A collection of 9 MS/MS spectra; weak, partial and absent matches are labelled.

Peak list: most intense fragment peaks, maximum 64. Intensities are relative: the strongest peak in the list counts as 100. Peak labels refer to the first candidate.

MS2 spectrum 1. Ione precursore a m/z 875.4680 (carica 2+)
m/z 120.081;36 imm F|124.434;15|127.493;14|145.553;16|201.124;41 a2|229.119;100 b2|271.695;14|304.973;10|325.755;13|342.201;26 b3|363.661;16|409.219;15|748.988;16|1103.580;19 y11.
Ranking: {"VEIFSAGEIVDVTGVSK": "weak"}

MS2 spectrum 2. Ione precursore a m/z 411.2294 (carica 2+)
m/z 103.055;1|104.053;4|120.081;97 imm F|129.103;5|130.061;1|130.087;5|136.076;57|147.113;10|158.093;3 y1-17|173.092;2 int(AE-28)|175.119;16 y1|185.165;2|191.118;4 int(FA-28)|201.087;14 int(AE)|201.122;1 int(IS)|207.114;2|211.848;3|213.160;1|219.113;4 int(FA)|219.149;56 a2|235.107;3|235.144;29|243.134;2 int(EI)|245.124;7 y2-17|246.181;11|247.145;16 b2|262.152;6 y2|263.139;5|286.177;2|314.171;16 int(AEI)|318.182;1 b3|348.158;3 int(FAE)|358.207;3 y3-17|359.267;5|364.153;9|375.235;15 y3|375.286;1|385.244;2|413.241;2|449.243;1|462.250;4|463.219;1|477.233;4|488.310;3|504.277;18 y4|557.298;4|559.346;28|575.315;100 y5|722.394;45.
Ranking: {"VFAEISR": "very strong"}
Precursor mass error: -0.1 ppm
Bond coverage: 5 of 6
Organism: Bacillus subtilis

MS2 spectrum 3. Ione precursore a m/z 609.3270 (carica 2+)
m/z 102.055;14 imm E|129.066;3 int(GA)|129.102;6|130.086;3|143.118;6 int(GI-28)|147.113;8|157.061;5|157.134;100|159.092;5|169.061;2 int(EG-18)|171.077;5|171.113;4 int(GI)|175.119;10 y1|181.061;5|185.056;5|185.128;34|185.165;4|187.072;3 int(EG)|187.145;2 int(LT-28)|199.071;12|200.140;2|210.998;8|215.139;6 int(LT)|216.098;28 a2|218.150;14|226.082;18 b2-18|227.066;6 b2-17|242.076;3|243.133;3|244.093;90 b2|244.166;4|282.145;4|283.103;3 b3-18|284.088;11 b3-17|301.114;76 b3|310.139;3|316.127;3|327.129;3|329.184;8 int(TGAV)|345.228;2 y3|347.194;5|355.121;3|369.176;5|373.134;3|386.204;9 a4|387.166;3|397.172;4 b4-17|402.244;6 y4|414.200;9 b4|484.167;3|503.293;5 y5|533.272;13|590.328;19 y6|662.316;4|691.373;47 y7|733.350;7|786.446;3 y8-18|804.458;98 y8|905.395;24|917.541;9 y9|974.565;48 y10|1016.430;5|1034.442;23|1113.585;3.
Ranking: {"NEGILTSTGAVR": "very strong"}
Precursor mass error: -1.4 ppm
Bond coverage: 9 of 11
Organism: Bacillus subtilis

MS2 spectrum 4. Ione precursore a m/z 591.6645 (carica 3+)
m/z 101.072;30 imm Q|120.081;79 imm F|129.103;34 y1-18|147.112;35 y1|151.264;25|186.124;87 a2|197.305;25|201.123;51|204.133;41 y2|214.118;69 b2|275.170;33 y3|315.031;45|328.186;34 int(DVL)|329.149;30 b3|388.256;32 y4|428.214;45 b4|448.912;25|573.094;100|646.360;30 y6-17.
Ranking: {"NVDVLLIDDIQFLAGK": "strong"}
Precursor mass error: -0.2 ppm
Bond coverage: 7 of 15
Organism: Bacillus subtilis

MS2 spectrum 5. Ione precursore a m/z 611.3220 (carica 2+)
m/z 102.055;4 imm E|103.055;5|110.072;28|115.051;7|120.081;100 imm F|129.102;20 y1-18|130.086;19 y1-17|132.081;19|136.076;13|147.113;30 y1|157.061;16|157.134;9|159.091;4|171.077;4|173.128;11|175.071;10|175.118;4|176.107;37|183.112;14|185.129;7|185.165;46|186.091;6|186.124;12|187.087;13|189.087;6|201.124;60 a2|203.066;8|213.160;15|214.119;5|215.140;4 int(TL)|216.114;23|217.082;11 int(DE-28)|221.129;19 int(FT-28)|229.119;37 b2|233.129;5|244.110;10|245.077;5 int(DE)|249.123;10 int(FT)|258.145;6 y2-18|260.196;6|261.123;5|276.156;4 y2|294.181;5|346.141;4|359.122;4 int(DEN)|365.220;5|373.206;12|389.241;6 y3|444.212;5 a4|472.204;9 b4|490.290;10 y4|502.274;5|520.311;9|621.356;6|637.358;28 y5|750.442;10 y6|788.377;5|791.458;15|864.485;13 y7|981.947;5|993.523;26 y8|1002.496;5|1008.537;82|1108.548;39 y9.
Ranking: {"IDENIFTLEK": "very strong"}
Precursor mass error: +0.5 ppm
Bond coverage: 9 of 9
Organism: Bacillus subtilis

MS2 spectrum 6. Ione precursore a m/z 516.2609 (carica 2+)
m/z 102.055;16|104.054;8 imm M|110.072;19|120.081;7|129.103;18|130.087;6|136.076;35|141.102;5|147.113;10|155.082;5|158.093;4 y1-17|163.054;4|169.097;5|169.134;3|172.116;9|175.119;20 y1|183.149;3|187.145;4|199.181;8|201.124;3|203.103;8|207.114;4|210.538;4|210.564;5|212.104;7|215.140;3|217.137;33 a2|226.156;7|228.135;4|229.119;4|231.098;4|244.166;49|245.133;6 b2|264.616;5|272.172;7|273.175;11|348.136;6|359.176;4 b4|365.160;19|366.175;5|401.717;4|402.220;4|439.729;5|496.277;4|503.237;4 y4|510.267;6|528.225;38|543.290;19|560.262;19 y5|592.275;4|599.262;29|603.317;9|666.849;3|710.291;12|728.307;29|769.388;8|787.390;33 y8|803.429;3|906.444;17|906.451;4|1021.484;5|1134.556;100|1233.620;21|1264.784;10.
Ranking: {"MLGGIGPC[+71.0371]GR": "strong"}
Organism: Bacillus subtilis

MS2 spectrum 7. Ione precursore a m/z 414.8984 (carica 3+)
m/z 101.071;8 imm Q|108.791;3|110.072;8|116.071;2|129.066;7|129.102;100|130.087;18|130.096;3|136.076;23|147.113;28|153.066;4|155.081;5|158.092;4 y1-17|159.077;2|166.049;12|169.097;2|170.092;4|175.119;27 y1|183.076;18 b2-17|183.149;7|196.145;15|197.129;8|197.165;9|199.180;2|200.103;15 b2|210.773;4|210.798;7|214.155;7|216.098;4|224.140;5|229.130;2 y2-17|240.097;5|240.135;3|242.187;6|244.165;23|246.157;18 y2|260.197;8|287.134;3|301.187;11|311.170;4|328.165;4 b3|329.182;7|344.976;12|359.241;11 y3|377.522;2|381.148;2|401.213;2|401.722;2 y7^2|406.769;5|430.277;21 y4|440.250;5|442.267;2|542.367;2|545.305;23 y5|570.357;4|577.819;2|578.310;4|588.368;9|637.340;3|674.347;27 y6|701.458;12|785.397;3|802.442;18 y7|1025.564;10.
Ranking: {"AQQIKEDAIAR": "very strong"}
Precursor mass error: +0.5 ppm
Bond coverage: 9 of 10
Organism: Bacillus subtilis

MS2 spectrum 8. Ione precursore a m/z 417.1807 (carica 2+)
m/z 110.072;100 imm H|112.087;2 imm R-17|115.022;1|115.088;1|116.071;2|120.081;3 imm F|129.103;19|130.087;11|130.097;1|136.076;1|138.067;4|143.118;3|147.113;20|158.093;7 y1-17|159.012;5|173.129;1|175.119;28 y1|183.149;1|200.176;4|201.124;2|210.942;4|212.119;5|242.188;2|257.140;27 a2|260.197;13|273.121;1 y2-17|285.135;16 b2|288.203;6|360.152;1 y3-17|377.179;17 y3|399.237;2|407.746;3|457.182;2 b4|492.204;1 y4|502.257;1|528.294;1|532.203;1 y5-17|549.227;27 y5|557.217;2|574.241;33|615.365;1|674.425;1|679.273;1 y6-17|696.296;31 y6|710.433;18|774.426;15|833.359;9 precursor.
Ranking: {"HFGDSDR": "very strong"}
Precursor mass error: +0.6 ppm
Bond coverage: 5 of 6
Organism: Bacillus subtilis

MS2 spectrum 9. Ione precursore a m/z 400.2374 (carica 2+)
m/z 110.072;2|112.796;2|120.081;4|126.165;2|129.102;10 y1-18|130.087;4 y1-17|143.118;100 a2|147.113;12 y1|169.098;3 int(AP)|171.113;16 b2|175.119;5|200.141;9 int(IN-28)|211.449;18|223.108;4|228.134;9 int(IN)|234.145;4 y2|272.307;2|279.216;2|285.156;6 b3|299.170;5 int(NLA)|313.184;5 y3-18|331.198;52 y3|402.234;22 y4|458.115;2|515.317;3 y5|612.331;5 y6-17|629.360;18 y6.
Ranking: {"GINLAPSK": "very strong"}
Precursor mass error: +0.4 ppm
Bond coverage: 6 of 7
Organism: Bacillus subtilis

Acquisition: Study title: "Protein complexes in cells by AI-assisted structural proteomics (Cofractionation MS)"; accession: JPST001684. organism=Bacillus subtilis subsp. subtilis str. 168. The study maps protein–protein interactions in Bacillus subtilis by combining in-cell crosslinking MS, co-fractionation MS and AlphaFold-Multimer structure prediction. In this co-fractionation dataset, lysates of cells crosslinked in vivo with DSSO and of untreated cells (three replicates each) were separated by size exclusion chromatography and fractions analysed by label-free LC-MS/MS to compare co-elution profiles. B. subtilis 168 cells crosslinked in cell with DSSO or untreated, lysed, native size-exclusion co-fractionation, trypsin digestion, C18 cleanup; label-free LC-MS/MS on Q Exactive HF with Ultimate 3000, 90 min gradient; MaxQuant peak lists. Enzyme used for proteolysis: trypsin.